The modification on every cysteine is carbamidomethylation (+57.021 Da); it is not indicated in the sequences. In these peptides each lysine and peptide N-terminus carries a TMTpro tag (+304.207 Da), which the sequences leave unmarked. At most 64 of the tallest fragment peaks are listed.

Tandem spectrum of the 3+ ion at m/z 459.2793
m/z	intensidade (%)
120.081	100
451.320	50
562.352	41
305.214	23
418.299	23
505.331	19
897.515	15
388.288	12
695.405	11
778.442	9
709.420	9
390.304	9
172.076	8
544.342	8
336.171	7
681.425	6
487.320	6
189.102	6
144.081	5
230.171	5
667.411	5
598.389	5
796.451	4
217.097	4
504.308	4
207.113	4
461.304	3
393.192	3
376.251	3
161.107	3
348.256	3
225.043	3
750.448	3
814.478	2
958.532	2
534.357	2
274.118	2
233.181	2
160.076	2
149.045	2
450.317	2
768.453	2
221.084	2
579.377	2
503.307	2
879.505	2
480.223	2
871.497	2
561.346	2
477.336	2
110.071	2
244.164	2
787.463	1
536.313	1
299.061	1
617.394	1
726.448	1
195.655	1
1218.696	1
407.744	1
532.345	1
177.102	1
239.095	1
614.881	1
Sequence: LSGFS[Dehydrated]FK - 0.90
PTMs: dehydration on S5 | Molecular formula: C54[13C]14H104N10[15N]4O15 | Monoisotopic mass: 1374.8157 Da | Precursor mass error: +0.3 ppm | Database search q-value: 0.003 | Source protein: Myristoylated alanine-rich C-kinase substrate (Marcks, P30009) | Location: 159-165 | Order taken from the database: none
Annotated peaks: y1 (451.320), y2 (598.389), y3 (667.411), y4 (814.478), y4++ (407.744), y5 (871.497), y6 (958.532), b1 (418.299), b2 (505.331), b3 (562.352), b4 (709.420), b5 (778.442), b2-H2O (487.320), b3-H2O (544.342), a1 (390.304), a2 (477.336), a3 (534.357), a4 (681.425), a5 (750.448), internal FS[Dehydrated]-CO (189.102), internal FS[Dehydrated] (217.097), internal GFS[Dehydrated] (274.118), immonium F (120.081), tag ion (305.214)

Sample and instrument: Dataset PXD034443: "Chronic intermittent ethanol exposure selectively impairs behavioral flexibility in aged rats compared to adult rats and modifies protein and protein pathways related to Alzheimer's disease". The analysed material came from Rattus norvegicus. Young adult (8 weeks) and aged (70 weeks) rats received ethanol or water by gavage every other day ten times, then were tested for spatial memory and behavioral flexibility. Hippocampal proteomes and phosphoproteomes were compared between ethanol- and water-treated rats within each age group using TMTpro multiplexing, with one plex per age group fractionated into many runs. Recorded for this sample: material: hippocampus; time: young adult (8 weeks old at start); tmt mix: ethanol gavage and water gavage rats; fraction: 23. Proteolytic enzyme: trypsin. Data were collected on Q Exactive HF.